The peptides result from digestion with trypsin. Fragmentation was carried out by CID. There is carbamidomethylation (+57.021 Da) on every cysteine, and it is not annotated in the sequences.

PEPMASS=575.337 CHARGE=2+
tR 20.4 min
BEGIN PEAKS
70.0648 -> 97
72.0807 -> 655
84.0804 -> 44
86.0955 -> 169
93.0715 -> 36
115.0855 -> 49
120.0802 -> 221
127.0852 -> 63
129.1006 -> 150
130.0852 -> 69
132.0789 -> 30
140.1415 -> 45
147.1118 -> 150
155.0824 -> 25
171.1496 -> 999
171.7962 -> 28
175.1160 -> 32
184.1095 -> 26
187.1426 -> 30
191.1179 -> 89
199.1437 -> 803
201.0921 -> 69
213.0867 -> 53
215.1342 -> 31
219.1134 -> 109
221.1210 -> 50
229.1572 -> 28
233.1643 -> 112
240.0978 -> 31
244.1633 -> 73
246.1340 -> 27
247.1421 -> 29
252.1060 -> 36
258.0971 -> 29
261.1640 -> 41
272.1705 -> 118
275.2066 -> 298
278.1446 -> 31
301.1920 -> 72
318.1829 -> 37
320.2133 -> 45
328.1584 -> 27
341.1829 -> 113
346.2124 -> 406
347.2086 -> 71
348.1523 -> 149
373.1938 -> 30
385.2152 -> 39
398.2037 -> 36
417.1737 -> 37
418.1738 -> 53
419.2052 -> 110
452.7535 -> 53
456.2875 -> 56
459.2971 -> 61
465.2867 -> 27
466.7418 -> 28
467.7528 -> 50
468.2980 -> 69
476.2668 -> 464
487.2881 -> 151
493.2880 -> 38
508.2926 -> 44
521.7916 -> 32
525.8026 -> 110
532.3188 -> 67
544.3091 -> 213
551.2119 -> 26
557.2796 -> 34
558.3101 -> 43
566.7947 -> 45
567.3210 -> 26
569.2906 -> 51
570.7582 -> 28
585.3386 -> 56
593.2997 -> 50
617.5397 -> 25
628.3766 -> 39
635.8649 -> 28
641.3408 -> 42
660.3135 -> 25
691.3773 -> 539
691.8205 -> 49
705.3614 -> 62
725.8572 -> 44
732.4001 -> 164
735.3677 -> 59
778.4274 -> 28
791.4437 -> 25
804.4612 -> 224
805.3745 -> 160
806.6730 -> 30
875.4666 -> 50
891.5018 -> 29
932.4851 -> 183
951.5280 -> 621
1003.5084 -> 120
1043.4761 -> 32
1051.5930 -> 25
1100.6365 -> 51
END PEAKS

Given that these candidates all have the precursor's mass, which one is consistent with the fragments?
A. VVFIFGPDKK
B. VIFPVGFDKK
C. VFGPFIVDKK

Best fit: A
Match counts for b and y ions: 13 for A, 4 for B and 5 for C.

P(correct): 99%
Fragment annotation: 171.1496 a2 | 199.1437 b2 | 72.0807 immonium V | 951.5280 y8 | 691.3773 y6 | 476.2668 y8²⁺ | 346.2124 b3 | 275.2066 y2 | 804.4612 y7 | 120.0802 immonium F | 544.3091 y5 | 86.0955 immonium L/I | 487.2881 y4 | 129.1006 y1-H2O | 147.1118 y1 | 341.1829 PDK internal | 525.8026 y9²⁺ | 70.0648 immonium P | 130.0852 y1-NH3 | 127.0852 GP-CO internal | 459.2971 b4 | 213.0867 PD internal | 875.4666 b8 | 467.7528 y8-NH3²⁺ | 84.0804 immonium K-NH3 | 318.1829 IFG internal | 417.1737 FGPD internal | 398.2037 GPDK internal | 247.1421 VF internal | 155.0824 GP internal